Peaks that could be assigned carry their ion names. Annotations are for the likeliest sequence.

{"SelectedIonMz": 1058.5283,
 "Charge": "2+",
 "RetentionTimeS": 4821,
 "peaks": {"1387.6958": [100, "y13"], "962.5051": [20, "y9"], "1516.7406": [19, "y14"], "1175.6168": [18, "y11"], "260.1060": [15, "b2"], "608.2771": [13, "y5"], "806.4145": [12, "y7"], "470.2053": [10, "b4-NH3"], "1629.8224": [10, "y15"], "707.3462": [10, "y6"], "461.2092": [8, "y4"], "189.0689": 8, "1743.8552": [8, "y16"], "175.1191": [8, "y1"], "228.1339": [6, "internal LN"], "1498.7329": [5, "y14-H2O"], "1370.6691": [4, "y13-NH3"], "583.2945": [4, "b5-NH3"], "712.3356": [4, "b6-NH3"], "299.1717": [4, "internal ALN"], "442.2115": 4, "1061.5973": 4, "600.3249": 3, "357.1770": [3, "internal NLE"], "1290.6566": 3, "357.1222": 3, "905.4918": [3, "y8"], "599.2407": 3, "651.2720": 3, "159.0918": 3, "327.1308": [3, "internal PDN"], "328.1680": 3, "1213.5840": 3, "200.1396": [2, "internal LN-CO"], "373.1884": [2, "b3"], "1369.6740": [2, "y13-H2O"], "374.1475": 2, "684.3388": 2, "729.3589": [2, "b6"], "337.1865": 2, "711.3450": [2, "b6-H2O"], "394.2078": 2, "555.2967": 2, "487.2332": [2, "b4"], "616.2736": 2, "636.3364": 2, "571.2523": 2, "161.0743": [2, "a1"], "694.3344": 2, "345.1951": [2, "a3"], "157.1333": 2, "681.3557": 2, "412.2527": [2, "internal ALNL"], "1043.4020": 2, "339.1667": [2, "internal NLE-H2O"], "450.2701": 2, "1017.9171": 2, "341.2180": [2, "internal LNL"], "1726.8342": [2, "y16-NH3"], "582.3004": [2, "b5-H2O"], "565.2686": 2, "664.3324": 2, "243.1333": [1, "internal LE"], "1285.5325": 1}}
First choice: M[+57.0215]ALNLEPDNVGVVVFGNDR
How sure: 0.75
Other possibilities: [+57.0215]-MALNLEPDNVGVVVFGNDR (prob. 0.10)
Same sequence; the site is what is uncertain.
Source protein: ATPase F1/V1/A1 complex alpha/beta subunit N-terminal domain-containing protein (DPMN_112924, A0A9D4KHA9); Residues: 1-19; Organism: Dreissena polymorpha; Observed mass: 2115.042 Da

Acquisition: Material from Dreissena polymorpha was analysed. The proteins underwent trypsin digestion. Acquisition instrument: Q Exactive HF.